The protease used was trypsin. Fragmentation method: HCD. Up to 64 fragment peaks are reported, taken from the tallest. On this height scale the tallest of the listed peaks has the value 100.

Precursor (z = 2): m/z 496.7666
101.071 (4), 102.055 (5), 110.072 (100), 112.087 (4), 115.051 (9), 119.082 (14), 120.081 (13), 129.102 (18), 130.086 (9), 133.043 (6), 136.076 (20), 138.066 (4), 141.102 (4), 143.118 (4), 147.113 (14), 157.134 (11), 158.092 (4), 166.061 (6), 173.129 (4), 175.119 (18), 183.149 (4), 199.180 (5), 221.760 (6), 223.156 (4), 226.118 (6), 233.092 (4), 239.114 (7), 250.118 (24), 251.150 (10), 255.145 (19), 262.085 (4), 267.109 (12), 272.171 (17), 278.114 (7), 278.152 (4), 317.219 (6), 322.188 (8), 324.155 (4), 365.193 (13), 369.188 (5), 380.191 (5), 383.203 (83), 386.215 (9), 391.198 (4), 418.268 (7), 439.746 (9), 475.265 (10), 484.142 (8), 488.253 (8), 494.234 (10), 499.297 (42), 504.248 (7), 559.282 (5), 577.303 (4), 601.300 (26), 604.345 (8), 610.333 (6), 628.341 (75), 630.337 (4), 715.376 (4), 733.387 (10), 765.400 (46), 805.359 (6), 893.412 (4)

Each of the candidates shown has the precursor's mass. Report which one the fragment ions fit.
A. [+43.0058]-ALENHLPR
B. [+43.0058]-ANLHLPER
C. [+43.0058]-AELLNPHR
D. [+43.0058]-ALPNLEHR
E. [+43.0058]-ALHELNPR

E = [+43.0058]-ALHELNPR. How many b and y ions does each candidate match? 6 for A, 3 for B, 3 for C, 5 for D and 11 for E.

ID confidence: firm, 99%
Interpreted peaks: 102.055: imm. E; 110.072: imm. H; 112.087: imm. R-NH3; 115.051: b1; 158.092: y1-NH3; 175.119: y1; 223.156: int. LH-CO; 239.114: int. HE-CO; 251.150: int. LH; 255.145: y2-NH3; 267.109: int. HE; 272.171: y2; 365.193: b3; 369.188: y3-NH3; 380.191: int. LHE; 383.203: y6^2; 386.215: y3; 439.746: y7^2; 488.253: p-NH3^2; 494.234: b4; 499.297: y4; 610.333: y5-H2O; 628.341: y5; 765.400: y6